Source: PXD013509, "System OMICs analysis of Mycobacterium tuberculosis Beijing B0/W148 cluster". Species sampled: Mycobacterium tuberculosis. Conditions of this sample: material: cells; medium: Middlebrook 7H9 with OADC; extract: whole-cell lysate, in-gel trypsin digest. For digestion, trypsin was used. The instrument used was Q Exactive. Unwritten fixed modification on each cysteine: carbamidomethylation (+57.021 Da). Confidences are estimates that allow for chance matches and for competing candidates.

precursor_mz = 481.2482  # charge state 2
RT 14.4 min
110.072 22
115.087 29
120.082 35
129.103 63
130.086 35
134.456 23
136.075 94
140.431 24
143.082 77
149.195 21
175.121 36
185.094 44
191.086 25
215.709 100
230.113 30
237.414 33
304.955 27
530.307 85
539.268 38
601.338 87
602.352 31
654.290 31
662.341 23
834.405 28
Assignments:
175.121: y1
530.307: y5
601.338: y6
143.082: b2
230.113: b3
115.087: a2
Rank 1: AASMAGAQVR
Posterior probability: 99%
PTMs: none
Formula: C38H68N14O13S
Theoretical neutral mass: 960.4811 Da
Matched intensity: 33%
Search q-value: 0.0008
Protein match: TobH protein (A4S10_03402, A0A045IA45)
Protein's organism: Mycobacterium tuberculosis
Neutral mass: 960.482 Da